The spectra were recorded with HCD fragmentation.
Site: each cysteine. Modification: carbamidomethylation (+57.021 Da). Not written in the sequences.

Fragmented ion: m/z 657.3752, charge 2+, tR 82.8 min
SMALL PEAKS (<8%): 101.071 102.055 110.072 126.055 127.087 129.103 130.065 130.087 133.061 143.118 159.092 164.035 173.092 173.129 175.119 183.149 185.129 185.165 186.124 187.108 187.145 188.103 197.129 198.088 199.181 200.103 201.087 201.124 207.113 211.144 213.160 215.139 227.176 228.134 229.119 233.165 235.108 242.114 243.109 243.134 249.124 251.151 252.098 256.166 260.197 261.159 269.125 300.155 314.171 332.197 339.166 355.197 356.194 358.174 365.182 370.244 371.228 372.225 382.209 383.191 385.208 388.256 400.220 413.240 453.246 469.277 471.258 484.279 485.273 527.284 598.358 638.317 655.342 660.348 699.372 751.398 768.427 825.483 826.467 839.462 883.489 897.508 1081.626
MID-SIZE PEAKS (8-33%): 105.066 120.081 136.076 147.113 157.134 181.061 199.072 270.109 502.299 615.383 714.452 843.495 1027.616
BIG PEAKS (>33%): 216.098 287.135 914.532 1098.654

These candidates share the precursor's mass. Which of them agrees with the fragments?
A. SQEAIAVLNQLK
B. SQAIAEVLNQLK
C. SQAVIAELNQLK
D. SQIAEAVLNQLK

SQAIAEVLNQLK, option B. The matched b and y ions number 9 for A, 15 for B, 10 for C and 11 for D.

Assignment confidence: confident, 99%
Peak identities: 101.07 -> immonium Q, 102.06 -> immonium E, 129.10 -> y1-H2O, 130.09 -> y1-NH3, 147.11 -> y1, 157.13 -> internal-AI-CO, 173.09 -> internal-AE-CO, 185.13 -> internal-AI, 185.17 -> internal-VL-CO, 188.10 -> a2, 198.09 -> b2-H2O, 199.07 -> b2-NH3, 200.10 -> internal-QA, 201.09 -> internal-AE, 201.12 -> internal-EV-CO, 213.16 -> internal-VL, 216.10 -> b2, 228.13 -> internal-LN, 229.12 -> internal-EV, 243.11 -> internal-NQ, 256.17 -> internal-AIA, 260.20 -> y2, 269.13 -> b3-H2O, 270.11 -> b3-NH3, 287.14 -> b3, 300.16 -> internal-AEV, 314.17 -> internal-IAE, 356.19 -> internal-LNQ, 370.24 -> y3-H2O, 371.23 -> y3-NH3, 372.23 -> a4, 382.21 -> b4-H2O, 383.19 -> b4-NH3, 385.21 -> internal-AIAE, 388.26 -> y3, 400.22 -> b4, 413.24 -> internal-IAEV, 453.25 -> b5-H2O, 469.28 -> internal-LNQL, 471.26 -> b5, 485.27 -> y4-NH3, 502.30 -> y4, 598.36 -> y5-NH3, 615.38 -> y5, 699.37 -> b7, 714.45 -> y6, 825.48 -> y7-H2O, 826.47 -> y7-NH3, 843.50 -> y7, 897.51 -> y8-NH3, 914.53 -> y8, 1027.62 -> y9, 1081.63 -> y10-NH3, 1098.65 -> y10